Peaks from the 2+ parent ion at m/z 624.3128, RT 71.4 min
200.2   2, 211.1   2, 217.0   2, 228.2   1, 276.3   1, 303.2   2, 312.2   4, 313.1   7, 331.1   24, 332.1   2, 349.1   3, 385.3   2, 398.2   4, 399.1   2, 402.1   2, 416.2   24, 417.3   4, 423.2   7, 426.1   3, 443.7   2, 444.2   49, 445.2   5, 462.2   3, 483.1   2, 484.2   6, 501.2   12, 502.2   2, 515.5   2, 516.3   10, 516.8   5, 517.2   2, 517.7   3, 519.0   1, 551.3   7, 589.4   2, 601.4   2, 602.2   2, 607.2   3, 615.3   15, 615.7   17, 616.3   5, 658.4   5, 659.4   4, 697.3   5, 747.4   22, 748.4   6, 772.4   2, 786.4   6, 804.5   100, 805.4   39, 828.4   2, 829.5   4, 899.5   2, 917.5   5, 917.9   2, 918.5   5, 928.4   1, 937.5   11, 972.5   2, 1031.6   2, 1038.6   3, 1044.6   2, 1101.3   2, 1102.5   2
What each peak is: {"y3": 423.2, "y4": 551.3, "y6": 747.4, "y7": 804.5, "y8": 917.5, "y9": 1031.6, "y9^2": 516.3, "b2": 217.0, "b3": 331.1, "b4": 444.2, "b5": 501.2, "b7": 697.3, "b9": 972.5, "y7-H2O": 786.4, "y8-H2O": 899.5, "b3-H2O": 313.1, "b4-H2O": 426.1, "b5-NH3": 484.2, "a3": 303.2, "a4": 416.2, "precursor-H2O^2": 615.3, "b4 iso1": 445.2, "b5 iso1": 502.2, "y6 iso1": 748.4, "y7 iso1": 805.4}
Proposed peptide: DTNIGPVQFEK
Confidence: near certain
Mods: none | Elemental formula: C55H86N14O19 | Monoisotopic mass: 1246.6194 Da | Matched intensity: 75% | Bond coverage: 7 of 10 | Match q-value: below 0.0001 | Measured neutral mass: 1246.611 Da

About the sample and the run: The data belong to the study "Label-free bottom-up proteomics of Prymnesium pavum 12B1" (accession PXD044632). Taxonomy: Prymnesium parvum. Sample details: strain: 12B1; material: lyophilized cell pellet; extract: tryptic peptides (urea/SDS lysate). The proteins had been digested by trypsin. Mass spectrometer: Orbitrap Fusion. Fragmentation method: CID. The fragment scans are low resolution (about ±0.5 m/z).